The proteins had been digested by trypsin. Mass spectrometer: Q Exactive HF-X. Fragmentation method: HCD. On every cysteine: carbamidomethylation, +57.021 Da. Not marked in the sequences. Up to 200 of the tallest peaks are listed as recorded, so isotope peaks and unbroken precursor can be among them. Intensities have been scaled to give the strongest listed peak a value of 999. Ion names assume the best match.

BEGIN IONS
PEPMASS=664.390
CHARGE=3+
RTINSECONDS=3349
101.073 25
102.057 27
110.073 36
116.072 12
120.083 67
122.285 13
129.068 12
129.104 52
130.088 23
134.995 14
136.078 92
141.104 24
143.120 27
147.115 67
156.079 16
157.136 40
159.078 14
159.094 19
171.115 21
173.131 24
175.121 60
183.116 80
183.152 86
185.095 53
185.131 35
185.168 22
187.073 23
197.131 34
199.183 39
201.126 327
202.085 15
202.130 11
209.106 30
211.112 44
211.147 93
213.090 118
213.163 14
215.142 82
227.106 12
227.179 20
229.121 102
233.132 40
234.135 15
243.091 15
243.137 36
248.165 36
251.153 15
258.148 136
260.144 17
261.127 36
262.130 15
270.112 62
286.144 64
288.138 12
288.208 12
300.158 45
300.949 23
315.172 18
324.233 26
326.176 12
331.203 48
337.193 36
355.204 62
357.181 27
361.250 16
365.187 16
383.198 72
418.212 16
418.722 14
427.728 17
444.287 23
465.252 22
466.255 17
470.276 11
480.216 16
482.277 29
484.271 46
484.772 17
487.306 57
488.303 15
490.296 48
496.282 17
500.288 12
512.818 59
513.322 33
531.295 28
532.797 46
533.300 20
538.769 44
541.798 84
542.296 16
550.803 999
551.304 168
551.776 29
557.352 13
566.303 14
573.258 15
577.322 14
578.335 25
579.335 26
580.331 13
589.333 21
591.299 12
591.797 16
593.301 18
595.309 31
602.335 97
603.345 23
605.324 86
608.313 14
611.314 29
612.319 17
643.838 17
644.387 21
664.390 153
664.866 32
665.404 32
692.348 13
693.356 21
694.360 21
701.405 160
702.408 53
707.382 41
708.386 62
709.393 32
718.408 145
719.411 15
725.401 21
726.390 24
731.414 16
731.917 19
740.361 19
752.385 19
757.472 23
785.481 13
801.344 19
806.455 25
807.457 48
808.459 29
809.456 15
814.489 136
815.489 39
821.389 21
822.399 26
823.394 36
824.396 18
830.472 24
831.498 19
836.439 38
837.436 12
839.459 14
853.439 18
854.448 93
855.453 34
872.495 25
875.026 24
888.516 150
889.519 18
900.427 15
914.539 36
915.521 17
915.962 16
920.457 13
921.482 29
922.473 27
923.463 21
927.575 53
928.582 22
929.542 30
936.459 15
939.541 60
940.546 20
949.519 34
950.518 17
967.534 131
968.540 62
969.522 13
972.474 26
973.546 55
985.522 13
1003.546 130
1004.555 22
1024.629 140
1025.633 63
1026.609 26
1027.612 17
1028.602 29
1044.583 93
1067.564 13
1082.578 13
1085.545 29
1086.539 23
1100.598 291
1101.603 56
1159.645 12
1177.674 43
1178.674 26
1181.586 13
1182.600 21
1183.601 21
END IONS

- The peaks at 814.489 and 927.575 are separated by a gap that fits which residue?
  Gap: 113.086 | Match: leucine or isoleucine (L/I) | Residue mass: 113.084

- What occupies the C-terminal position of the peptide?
  Arginine, written R.

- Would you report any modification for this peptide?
  No, none to report.

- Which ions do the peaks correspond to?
  175.121  y1 +R
288.208  y2 +I
487.306  y4 +QA
602.335  y5 +D
701.405  y6 +V
814.489  y7 +I
927.575  y8 +L
1024.629  y9 +P
512.818  y9^2+
243.137  b2 +EI
500.288  b4 +TR
726.390  b6 +PE
854.448  b7 +Q
427.728  b7^2+
967.534  b8 +L
484.271  b8^2+
532.797  b9^2+ +P
1177.674  b10 +L
470.276  y4-NH3
326.176  b3-H2O
482.277  b4-H2O
579.335  b5-H2O
836.439  b7-H2O
418.722  b7-H2O^2+
949.519  b8-H2O
580.331  b10-H2O^2+
102.057  a1
215.142  a2
939.541  a8
664.390  p^3+
324.233  internal LPL
101.073  Imm-Q
484.772  b8^2+ M+1
513.322  y9^2+ M+1
533.300  b9^2+ M+1
702.408  y6 M+1
815.489  y7 M+1
837.436  b7-H2O M+1
855.453  b7 M+1
928.582  y8 M+1
940.546  a8 M+1
950.518  b8-H2O M+1
968.540  b8 M+1
1025.633  y9 M+1
1178.674  b10 M+1

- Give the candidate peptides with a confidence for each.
  EITRPEQLPLIVDQAIR
Match confidence: almost certain
Looks chimeric with: EVPDGLIDELTK (2+), giving y1 147.115, b2 229.121, y2 248.165, y3 361.250, y4 490.296, y5 605.324, b6 611.314, y6 718.408, y7 831.498, y8 888.516, y9 1003.546, y10 1100.598, b11 1182.600